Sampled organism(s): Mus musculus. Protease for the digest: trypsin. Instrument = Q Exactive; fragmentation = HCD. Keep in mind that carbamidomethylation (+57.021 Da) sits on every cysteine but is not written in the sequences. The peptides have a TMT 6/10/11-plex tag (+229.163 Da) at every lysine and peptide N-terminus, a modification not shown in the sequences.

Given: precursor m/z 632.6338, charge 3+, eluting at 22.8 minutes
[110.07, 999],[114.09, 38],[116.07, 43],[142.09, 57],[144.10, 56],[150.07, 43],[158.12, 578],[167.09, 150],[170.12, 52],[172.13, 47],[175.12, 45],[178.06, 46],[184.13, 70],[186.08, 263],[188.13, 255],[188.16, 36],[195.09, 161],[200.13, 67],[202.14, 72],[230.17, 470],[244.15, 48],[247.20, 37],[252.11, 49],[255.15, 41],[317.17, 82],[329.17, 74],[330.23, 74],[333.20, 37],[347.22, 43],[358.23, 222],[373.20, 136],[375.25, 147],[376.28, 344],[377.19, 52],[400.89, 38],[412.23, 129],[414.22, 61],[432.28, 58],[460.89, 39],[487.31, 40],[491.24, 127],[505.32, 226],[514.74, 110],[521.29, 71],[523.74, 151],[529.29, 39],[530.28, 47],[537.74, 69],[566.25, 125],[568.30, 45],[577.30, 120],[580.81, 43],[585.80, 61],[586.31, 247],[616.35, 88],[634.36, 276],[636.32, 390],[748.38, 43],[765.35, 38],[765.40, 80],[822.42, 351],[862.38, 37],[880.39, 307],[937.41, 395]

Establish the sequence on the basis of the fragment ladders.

In neutral form, the 3+ precursor at m/z 632.6338 has a mass of 1894.880 Da.

y series read C-terminus first; origin at water plus a proton (19.018):
y1 376.28: +357.26 = K(+229.16)
y2 505.32: +129.04 = E
y3 634.36: +129.04 = E
y4 765.40: +131.04 = M
y5 822.42: +57.02 = G
From: last y ion; to: whole peptide (MH+); difference: 1073.47 = a gap, not read here

Start at 1.007 (a proton) and follow the b series from the N-terminus:
b1 358.23: +357.22 = Q with the terminal +229.16
b2 521.29: +163.06 = Y
b3 636.32: +115.03 = D
b5 880.39: +244.07 = a gap that may be D + E, or M(+15.99) + P (this step gives no order)
b6 937.41: +57.02 = G

The complement of y 822.42 lies 137.06 from b 937.41: H

What the steps support is QYD[gap 244.07]GHGMEEK; they leave the rest open.

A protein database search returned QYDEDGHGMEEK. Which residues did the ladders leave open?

244.07 Da is ED, whose residues add up to 244.070.
Whole peptide: calculated 1894.877 Da, measured 1894.880.

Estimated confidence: firm, 99%
Labelled peaks: 376.28 = y1, 505.32 = y2, 634.36 = y3, 765.40 = y4, 822.42 = y5, 358.23 = b1, 521.29 = b2, 636.32 = b3, 880.39 = b5, 937.41 = b6, 537.74 = b7^2, 566.25 = b8^2, 487.31 = y2-H2O, 244.15 = y2-H2O^2, 616.35 = y3-H2O, 862.38 = b5-H2O, 330.23 = a1, 167.09 = internal-GH-CO, 195.09 = internal-GH, 252.11 = internal-GHG, 110.07 = immonium H, 230.17 = cleaved tag